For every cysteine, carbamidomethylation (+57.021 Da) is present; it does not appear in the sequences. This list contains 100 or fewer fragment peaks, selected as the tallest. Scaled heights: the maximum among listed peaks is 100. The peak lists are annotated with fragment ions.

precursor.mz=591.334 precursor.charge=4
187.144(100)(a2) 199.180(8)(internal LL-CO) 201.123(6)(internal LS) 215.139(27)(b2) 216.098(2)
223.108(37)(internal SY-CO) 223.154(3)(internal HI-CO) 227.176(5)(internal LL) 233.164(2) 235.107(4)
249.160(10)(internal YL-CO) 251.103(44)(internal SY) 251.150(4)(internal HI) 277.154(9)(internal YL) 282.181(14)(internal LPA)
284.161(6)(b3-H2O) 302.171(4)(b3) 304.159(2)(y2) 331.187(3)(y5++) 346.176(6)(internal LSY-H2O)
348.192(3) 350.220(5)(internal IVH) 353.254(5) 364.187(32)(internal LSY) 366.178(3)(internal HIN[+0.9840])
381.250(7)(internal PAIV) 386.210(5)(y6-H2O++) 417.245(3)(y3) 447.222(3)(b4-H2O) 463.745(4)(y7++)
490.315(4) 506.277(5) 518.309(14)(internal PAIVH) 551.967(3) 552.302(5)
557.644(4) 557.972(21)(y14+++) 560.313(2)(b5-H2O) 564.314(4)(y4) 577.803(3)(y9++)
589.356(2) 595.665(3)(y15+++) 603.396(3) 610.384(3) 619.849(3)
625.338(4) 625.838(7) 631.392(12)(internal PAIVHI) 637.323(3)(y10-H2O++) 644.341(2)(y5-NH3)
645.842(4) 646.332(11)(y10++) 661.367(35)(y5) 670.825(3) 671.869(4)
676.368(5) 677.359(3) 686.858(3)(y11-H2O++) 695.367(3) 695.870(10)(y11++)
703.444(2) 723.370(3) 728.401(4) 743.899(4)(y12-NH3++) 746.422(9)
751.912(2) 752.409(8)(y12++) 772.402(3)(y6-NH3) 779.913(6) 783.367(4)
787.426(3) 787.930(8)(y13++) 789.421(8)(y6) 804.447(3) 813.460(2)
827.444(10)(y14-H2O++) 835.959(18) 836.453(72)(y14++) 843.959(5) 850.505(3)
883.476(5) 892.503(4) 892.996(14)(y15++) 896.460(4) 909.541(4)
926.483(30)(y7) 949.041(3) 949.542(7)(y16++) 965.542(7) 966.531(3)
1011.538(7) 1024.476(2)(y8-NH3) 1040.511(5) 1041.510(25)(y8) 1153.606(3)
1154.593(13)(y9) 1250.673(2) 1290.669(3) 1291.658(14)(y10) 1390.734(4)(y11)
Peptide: TLSYLLPAIVHIN[+0.9840]HQPFLER [0.99]
Bonds covered: 17 of 19

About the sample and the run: Organism: Homo sapiens. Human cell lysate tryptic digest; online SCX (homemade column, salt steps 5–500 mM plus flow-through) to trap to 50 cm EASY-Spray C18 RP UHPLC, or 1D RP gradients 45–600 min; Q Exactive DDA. The enzyme used for digestion was trypsin. Fragmentation: HCD.